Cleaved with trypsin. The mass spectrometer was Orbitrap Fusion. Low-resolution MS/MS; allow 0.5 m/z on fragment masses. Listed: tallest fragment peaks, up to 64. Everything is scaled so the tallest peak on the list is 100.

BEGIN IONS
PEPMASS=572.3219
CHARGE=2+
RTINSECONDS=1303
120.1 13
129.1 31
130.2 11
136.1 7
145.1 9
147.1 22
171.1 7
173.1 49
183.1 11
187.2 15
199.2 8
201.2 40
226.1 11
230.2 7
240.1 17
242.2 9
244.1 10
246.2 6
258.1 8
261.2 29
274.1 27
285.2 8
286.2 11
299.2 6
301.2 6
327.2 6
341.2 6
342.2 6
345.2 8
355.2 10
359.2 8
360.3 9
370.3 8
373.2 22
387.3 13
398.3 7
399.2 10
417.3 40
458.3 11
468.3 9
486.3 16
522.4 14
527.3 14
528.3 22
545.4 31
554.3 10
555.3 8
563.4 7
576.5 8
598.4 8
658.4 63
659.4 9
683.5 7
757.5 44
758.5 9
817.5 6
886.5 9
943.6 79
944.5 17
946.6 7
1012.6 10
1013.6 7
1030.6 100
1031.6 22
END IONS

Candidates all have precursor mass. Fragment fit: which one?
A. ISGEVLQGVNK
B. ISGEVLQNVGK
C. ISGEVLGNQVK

Answer A: ISGEVLQGVNK. Matches (b and y ions) = 14 for A, 12 for B and 12 for C.

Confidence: confident
Annotated peaks: 129.1 y(1)-H2O, 147.1 y(1), 173.1 a(2), 183.1 b(2)-H2O, 201.2 b(2), 230.2 a(3), 240.1 b(3)-H2O, 244.1 y(2)-NH3, 258.1 b(3), 261.2 y(2), 359.2 a(4), 360.3 y(3), 387.3 b(4), 399.2 y(4)-H2O, 417.3 y(4), 458.3 a(5), 468.3 b(5)-H2O, 486.3 b(5), 527.3 y(5)-H2O, 528.3 y(5)-NH3, 545.4 y(5), 563.4 parent-H2O^2+, 658.4 y(6), 659.4 y(6) iso1, 757.5 y(7), 758.5 y(7) iso1, 886.5 y(8), 943.6 y(9), 944.5 y(9) iso1, 1030.6 y(10), 1031.6 y(10) iso1